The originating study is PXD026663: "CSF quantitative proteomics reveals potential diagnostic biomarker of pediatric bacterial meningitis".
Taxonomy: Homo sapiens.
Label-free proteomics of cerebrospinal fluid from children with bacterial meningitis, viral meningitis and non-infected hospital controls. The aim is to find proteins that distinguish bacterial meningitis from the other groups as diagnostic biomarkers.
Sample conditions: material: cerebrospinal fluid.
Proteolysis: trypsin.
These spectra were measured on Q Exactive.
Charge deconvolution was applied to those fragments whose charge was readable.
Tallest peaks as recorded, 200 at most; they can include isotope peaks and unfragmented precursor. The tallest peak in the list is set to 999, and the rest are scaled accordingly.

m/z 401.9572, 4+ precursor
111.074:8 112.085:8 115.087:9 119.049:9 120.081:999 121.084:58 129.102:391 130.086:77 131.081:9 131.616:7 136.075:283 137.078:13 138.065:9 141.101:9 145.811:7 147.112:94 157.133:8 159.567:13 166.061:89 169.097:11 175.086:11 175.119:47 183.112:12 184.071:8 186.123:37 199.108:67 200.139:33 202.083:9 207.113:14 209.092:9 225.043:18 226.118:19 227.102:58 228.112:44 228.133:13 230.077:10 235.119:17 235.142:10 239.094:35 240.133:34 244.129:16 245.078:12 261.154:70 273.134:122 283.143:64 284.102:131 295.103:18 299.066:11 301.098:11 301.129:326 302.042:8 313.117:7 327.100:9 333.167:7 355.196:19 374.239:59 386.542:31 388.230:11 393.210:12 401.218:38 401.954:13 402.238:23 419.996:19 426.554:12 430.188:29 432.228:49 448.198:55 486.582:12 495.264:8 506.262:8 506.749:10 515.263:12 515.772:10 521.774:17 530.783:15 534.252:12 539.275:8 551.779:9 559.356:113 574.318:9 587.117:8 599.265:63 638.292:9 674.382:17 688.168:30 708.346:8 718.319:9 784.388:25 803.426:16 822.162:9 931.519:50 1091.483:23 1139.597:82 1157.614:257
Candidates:
- FYHPEKEDGKLNK | high, 99%
Modifications: none; Chemical formula: C73H109N19O22; Theoretical neutral mass: 1603.7995 Da; Precursor mass error: +0.1 ppm; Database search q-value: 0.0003; Organism: Homo sapiens; Neutral mass: 1603.800 Da
Peaks accounted for:
| m/z | ion |
|---|---|
| 120.08 | immonium F |
| 129.10 | y(1)-H2O |
| 301.13 | internal-YH |
| 136.08 | immonium Y |
| 1157.61 | y(10) |
| 273.13 | internal-YH-CO |
| 559.36 | y(5) |
| 147.11 | y(1) |
| 1139.60 | y(10)-H2O |
| 130.09 | y(1)-NH3 |
| 261.15 | y(2) |
| 199.11 | internal-PE-CO |
| 283.14 | a(2) |
| 599.27 | internal-PEKED |
| 374.24 | y(3) |
| 227.10 | internal-PE |
| 121.08 | immonium F isotope |
| 448.20 | b(3) |
| 931.52 | y(8) |
| 432.23 | y(11)+++ |
| 186.12 | internal-GK |
| 200.14 | internal-LN-CO |
| 386.54 | y(10)+++ |
| 430.19 | b(3)-H2O |
| 355.20 | internal-PEK |
| 235.12 | internal-HP |
| 674.38 | y(6) |
| 521.77 | y(9)-H2O++ |
| 803.43 | y(7) |
| 244.13 | y(2)-NH3 |
| 530.78 | y(9)++ |
| 228.13 | internal-LN |
| 137.08 | immonium Y isotope |
| 401.95 | prec++++ |
| 393.21 | y(7)-H2O++ |
| 486.58 | y(12)+++ |
| 245.08 | internal-ED |
| 131.08 | y(2)++ |
| 209.09 | internal-PE-H2O |